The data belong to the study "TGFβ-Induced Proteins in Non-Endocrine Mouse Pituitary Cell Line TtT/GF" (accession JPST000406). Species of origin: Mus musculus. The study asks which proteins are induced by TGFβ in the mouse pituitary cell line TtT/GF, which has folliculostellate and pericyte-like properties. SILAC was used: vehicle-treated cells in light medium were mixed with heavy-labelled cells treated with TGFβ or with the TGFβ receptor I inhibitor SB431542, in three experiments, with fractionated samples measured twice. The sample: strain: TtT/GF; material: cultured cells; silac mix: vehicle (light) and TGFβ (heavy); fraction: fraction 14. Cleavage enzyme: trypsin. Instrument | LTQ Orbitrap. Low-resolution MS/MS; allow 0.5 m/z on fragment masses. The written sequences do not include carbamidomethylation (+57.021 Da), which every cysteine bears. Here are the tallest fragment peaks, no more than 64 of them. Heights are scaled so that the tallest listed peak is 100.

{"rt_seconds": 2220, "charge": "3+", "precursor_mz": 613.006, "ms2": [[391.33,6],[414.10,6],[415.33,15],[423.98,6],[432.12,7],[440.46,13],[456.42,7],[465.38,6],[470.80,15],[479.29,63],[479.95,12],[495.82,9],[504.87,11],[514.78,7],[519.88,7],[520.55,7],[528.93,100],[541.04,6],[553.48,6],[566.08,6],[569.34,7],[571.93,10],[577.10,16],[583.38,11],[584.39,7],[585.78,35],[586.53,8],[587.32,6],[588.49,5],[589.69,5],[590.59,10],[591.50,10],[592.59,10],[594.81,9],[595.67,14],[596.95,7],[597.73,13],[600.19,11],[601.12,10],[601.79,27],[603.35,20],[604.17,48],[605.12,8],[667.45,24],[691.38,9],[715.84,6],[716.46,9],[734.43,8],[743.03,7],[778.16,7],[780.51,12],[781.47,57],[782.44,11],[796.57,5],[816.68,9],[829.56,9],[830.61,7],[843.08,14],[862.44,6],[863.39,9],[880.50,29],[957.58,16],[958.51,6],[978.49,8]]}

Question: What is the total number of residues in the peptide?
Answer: The peptide has 17 residues.

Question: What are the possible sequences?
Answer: K[+6.0201]AHLMEIQVNGGTVAEK[+6.0201], high

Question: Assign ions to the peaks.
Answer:
ion	m/z
y5	553.48
y7	667.45
y8	781.47
y9	880.50
y10++	504.87
y13++	691.38
y15++	816.68
b4	456.42
b6	716.46
b7	829.56
b7++	415.33
b8	957.58
b8++	479.29
b9++	528.93
b10++	585.78
b14++	743.03
b5-H2O	569.34
b10-H2O++	577.10
b14+++ or y10-H2O++	495.82
b16++ or y16-H2O++	843.08
y8 isotope	782.44
b8 isotope	958.51

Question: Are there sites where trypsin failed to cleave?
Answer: No missed sites.

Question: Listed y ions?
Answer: y5, y7, y8, y9, y10, y13 and y15.

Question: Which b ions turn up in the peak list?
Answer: b4, b6, b7, b8, b9, b10 and b14.

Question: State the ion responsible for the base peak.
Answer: mz=528.93; ion=b9++; description=the first 9 residues (KAHLMEIQV), charge 2+